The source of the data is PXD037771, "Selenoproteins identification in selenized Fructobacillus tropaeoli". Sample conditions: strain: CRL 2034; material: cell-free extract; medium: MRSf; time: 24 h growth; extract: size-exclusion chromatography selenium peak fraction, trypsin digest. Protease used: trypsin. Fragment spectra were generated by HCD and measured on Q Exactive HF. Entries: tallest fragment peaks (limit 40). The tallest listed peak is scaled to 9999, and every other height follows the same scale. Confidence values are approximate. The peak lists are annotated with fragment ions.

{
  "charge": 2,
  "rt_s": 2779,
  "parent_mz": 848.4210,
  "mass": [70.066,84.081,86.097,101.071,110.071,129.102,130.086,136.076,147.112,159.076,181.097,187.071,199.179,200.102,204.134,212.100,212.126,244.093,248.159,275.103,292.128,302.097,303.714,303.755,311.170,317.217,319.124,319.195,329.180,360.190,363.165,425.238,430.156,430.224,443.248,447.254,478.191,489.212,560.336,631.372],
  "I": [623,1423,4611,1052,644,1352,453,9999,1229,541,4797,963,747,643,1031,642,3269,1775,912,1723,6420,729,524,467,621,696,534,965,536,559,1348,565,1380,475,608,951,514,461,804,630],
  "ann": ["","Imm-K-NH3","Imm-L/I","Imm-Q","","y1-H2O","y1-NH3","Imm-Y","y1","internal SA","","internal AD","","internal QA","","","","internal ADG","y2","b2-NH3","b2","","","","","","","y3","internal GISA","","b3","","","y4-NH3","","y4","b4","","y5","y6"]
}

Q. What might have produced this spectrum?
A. YQADGISAQMALQATK
Confidence in the match: secure, 99%

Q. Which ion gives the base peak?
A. The peak at m/z 136.076 comes from Imm-Y, that is, the immonium ion of tyrosine.

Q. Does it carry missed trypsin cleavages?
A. Zero missed sites.